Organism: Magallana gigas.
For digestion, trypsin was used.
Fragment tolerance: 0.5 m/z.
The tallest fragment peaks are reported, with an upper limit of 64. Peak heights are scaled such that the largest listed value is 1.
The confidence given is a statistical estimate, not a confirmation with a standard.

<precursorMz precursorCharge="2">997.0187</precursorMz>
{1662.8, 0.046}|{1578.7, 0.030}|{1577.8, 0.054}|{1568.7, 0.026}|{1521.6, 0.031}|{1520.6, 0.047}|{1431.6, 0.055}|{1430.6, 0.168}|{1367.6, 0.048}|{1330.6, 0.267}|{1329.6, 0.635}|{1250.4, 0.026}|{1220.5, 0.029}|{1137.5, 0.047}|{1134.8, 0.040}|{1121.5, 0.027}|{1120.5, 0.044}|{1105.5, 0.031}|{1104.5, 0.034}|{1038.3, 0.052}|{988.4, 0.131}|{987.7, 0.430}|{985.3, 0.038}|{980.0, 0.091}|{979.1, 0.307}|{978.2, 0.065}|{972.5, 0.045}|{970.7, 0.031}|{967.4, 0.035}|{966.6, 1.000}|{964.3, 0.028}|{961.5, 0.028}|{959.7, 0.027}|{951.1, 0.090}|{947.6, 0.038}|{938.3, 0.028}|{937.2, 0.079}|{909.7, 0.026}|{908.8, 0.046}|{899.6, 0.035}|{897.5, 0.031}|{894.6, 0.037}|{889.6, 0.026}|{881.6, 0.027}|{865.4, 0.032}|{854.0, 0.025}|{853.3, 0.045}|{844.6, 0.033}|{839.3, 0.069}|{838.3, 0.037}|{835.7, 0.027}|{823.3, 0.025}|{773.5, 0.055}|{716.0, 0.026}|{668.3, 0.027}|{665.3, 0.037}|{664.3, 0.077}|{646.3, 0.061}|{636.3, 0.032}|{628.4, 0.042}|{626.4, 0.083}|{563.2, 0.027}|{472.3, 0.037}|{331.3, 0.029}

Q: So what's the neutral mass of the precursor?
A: The expression (m/z − 1.00728) × 2 evaluates to 1992.023 Da.

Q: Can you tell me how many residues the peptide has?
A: 18 residues in total.

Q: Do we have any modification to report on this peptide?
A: No.

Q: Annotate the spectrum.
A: 331.3 = y_3; 626.4 = y_6; 773.5 = y_7; 1104.5 = y_10; 1329.6 = y_12; 1430.6 = y_13; 716.0 = y_13++; 1577.8 = y_14; 563.2 = b_5; 664.3 = b_6; 889.6 = b_8; 1220.5 = b_11; 1367.6 = b_12; 1662.8 = b_15; 972.5 = y_9-NH3; 646.3 = b_6-H2O; 636.3 = a_6; 987.7 = p-H2O++; 1330.6 = y_12 M+1; 1431.6 = y_13 M+1; 1578.7 = y_14 M+1

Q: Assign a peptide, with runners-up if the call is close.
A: SSIQFTPQDSEFPVVLAK (confidence 0.99)

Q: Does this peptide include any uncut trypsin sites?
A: Zero.

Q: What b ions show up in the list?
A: b5, b6, b8, b11, b12 and b15.

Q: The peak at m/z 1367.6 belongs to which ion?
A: Identity of m/z 1367.6: b_12 - the first 12 residues (SSIQFTPQDSEF), charge 1+.